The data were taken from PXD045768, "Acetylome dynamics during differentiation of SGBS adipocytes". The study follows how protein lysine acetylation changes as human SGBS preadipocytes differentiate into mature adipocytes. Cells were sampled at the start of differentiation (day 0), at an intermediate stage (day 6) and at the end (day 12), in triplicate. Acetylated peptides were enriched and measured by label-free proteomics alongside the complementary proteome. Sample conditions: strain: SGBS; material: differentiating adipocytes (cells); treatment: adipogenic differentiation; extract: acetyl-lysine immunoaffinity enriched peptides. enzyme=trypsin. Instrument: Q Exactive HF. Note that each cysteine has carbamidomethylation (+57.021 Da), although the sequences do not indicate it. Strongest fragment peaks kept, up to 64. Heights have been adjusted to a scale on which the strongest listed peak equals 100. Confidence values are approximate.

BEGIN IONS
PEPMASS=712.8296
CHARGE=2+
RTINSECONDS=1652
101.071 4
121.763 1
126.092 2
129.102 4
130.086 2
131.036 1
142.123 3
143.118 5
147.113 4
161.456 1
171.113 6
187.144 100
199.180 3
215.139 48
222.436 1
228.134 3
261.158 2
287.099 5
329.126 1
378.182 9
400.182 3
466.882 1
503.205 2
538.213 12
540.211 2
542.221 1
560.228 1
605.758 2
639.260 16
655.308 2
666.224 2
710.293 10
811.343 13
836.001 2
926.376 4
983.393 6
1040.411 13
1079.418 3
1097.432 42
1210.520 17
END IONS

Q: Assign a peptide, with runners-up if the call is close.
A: TIIGGGDTATCCAK - confident

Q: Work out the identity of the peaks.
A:
187.144 a2
215.139 b2
1097.432 y11
1210.520 y12
639.260 y5
811.343 y7
1040.411 y10
538.213 y4
710.293 y6
378.182 y3
983.393 y9
171.113 int. IG
287.099 int. GGGD
143.118 int. IG-CO
129.102 y1-H2O
926.376 y8
147.113 y1
1079.418 y11-H2O
228.134 int. IGG
130.086 y1-NH3
605.758 y12 2+
540.211 y11-H2O 2+

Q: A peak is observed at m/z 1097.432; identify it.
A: Assignment for m/z 1097.432: y11, i.e. the last 11 residues (GGGDTATCCAK), charge 1+.

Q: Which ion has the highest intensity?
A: You are looking at a2 at m/z 187.144, which corresponds to the first 2 residues (TI), charge 1+, minus CO.

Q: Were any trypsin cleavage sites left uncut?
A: It has none.